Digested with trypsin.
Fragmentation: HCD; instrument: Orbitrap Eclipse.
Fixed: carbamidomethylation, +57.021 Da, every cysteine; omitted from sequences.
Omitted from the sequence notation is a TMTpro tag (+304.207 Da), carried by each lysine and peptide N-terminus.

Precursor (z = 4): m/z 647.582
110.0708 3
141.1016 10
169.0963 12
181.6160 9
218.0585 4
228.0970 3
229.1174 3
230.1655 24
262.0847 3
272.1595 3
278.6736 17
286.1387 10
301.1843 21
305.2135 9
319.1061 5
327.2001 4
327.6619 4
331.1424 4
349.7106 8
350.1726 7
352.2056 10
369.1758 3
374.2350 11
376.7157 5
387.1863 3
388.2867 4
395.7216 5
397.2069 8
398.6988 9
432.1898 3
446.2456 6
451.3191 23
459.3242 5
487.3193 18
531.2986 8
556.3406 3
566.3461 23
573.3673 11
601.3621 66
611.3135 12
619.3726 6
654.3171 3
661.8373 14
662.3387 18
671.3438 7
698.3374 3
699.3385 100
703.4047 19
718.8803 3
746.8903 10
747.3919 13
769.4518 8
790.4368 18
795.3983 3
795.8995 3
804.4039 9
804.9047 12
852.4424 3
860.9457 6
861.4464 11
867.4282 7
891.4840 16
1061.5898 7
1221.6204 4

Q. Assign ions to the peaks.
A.
  110.0708 immonium H
  141.1016 int(PA-CO)
  169.0963 int(PA)
  218.0585 int(CG)
  229.1174 int(LD)
  262.0847 int(TC)
  272.1595 int(GLT)
  286.1387 int(LDG)
  305.2135 intact tag
  319.1061 int(TCG)
  331.1424 int(CGL)
  352.2056 y_3++
  387.1863 int(DGLT)
  395.7216 y_4++
  397.2069 int(PALD)
  432.1898 int(GLTC)
  446.2456 y_5++
  451.3191 y_1
  487.3193 b_2-H3PO4
  531.2986 y_7++
  566.3461 y_2
  601.3621 b_3-H3PO4
  611.3135 y_8++
  661.8373 y_9++
  662.3387 y_9++ isotope
  671.3438 a_3
  699.3385 b_3
  703.4047 y_3
  746.8903 y_11++
  747.3919 y_11++ isotope
  769.4518 b_5-H3PO4
  790.4368 y_4
  795.3983 y_12-H2O++
  795.8995 y_12-H2O++ isotope
  804.4039 y_12++
  804.9047 y_12++ isotope
  860.9457 y_13++
  861.4464 y_13++ isotope
  867.4282 b_5
  891.4840 y_5
  1061.5898 y_7
  1221.6204 y_8

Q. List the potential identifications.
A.
1. S[Phospho]LNPALDGLTCGLTSHDK, probability 0.99

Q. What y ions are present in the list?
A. y1, y2, y3, y4, y5, y7, y8, y9, y11, y12 and y13.